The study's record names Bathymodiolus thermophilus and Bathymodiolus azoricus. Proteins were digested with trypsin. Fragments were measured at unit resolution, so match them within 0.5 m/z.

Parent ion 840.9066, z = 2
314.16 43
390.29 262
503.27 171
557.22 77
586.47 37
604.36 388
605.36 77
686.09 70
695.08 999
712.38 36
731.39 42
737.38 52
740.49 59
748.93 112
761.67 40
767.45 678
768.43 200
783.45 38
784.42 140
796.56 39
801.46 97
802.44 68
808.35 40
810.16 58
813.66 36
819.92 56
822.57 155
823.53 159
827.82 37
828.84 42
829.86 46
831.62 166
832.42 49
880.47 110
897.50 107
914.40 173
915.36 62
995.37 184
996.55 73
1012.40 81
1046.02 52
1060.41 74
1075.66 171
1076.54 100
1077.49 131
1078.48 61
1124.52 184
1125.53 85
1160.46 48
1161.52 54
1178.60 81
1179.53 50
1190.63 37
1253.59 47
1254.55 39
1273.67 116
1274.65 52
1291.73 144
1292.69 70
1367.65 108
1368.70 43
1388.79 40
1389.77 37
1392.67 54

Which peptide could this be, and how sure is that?
AIENEEDIYTLTNR, probability 0.99

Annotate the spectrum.
767.45: y6; 604.36: y5; 390.29: y3; 768.43: y6 M+1; 1124.52: y9; 914.40: b8; 503.27: y4; 1291.73: b11; 1077.49: b9; 1273.67: b11-H2O; 748.93: y12++; 880.47: y7; 1367.65: y11; 801.46: b7; 1125.53: y9 M+1; 1178.60: b10; 557.22: b5; 605.36: y5 M+1; 1060.41: b9-NH3; 1292.69: b11 M+1; 915.36: b8 M+1; 1078.48: b9 M+1; 1161.52: b10-NH3; 1392.67: b12; 1179.53: b10 M+1; 1160.46: b10-H2O; 1253.59: y10; 1368.70: y11 M+1; 314.16: b3; 1254.55: y10 M+1; 783.45: b7-H2O

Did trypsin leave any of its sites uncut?
No, none.

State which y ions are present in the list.
y3, y4, y5, y6, y7, y9, y10, y11 and y12.

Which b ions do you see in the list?
b3, b5, b7, b8, b9, b10, b11 and b12.

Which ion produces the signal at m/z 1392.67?
m/z 1392.67 corresponds to b12, i.e. the first 12 residues (AIENEEDIYTLT), charge 1+.